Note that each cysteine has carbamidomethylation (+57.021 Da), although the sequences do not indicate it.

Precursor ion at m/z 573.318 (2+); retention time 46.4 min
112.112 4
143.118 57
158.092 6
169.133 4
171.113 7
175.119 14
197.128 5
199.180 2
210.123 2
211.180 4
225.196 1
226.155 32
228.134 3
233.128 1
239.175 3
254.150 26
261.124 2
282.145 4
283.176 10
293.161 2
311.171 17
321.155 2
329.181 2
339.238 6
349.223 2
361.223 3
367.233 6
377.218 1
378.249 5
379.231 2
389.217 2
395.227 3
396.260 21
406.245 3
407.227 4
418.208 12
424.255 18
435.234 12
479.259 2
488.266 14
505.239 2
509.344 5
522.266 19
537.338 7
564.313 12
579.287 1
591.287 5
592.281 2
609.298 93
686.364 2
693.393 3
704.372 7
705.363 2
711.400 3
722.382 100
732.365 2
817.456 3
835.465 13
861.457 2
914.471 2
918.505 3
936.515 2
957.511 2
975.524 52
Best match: GIGT(-18.01)IISSPYR
Confidence: 0.85
Monoisotopic mass: 1144.6241 Da
Matched intensity: 86%
Backbone bonds with an ion: 8 of 10
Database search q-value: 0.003
Precursor neutral mass: 1144.621 Da
Annotated peaks: 143.118 -> a2 | 158.092 -> y1-NH3 | 169.133 -> internal T(-18.01)I-CO | 171.113 -> b2 | 175.119 -> y1 | 197.128 -> internal T(-18.01)I | 210.123 -> b3-H2O | 228.134 -> b3 | 233.128 -> internal PY-CO | 254.150 -> internal IGT(-18.01) | 261.124 -> internal PY | 283.176 -> a4 | 293.161 -> b4-H2O | 311.171 -> b4 | 321.155 -> y2-NH3 | 367.233 -> internal IGT(-18.01)I | 396.260 -> a5 | 406.245 -> b5-H2O | 418.208 -> y3-NH3 | 424.255 -> b5 | 435.234 -> y3 | 479.259 -> y9-H2O(2+) | 488.266 -> y9(2+) | 505.239 -> y4-NH3 | 509.344 -> a6 | 522.266 -> y4 | 537.338 -> b6 | 564.313 -> precursor-H2O(2+) | 591.287 -> y5-H2O | 609.298 -> y5 | 693.393 -> b8-H2O | 704.372 -> y6-H2O | 711.400 -> b8 | 722.382 -> y6 | 817.456 -> y7-H2O | 835.465 -> y7 | 918.505 -> y8 | 957.511 -> y9-H2O | 975.524 -> y9

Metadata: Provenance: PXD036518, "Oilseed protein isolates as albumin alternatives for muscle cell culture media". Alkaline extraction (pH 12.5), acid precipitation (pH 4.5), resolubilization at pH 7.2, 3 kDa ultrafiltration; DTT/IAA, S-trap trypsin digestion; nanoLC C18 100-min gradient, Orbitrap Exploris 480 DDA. Sample details: organism: Glycine max; material: soybean protein isolate; extract: alkaline extraction, acid precipitation, soluble at pH 7.2, ultrafiltration 3 kDa. Proteins were subjected to digestion with trypsin. These are HCD spectra acquired on Orbitrap Exploris 480.